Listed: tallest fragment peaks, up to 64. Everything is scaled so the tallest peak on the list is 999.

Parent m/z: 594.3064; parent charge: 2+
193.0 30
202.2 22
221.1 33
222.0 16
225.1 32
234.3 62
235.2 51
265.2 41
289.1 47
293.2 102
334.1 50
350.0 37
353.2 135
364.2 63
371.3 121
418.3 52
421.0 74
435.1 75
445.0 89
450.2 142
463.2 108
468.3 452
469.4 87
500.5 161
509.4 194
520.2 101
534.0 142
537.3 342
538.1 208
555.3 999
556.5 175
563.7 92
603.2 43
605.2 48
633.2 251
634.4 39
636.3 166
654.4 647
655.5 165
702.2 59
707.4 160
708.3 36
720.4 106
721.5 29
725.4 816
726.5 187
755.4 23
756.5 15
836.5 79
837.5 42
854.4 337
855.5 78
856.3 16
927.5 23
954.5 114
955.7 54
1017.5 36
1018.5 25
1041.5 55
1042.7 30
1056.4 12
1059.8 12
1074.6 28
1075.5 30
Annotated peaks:
| m/z | ion |
|---|---|
| 234.3 | y(2) +SK |
| 371.3 | y(3) +H |
| 468.3 | y(4) +P |
| 555.3 | y(5) +S |
| 654.4 | y(6) +V |
| 725.4 | y(7) +A |
| 854.4 | y(8) +Q[Deamidated] |
| 1017.5 | y(9) +Y |
| 509.4 | y(9)^2 |
| 1074.6 | y(10) +G |
| 334.1 | b(3) +LGY |
| 463.2 | b(4) +Q[Deamidated] |
| 633.2 | b(6) +AV |
| 720.4 | b(7) +S |
| 954.5 | b(9) +PH |
| 1041.5 | b(10) +S |
| 353.2 | y(3)-H2O |
| 450.2 | y(4)-H2O |
| 636.3 | y(6)-H2O |
| 707.4 | y(7)-H2O |
| 836.5 | y(8)-H2O |
| 1056.4 | y(10)-H2O |
| 435.1 | a(4) |
| 537.3 | y(5)-H2O or y(10)^2 |
| 469.4 | y(4)+i |
| 556.5 | y(5)+i |
| 634.4 | b(6)+i |
| 655.5 | y(6)+i |
| 721.5 | b(7)+i |
| 726.5 | y(7)+i |
| 855.5 | y(8)+i |
| 955.7 | b(9)+i |
| 1018.5 | y(9)+i |
| 1042.7 | b(10)+i |
Assignment: LGYQ[Deamidated]AVSPHSK
How sure: 99%
Formula: C53H82N14O17
Theoretical neutral mass: 1186.5982 Da
Precursor error: +0.0 ppm
Protein's organism: Bacillus subtilis
Residues the ladder does not order: none

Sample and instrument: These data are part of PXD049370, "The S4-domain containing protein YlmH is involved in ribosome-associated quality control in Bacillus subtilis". This one is from Bacillus subtilis subsp. subtilis str. 168. Sample conditions: strain: 168; material: cells; medium: LB; extract: anti-FLAG affinity pull-down, in-gel tryptic digest. Digestion: trypsin. Analysis was carried out on Q Exactive Plus. The fragment scans are low resolution (about ±0.5 m/z).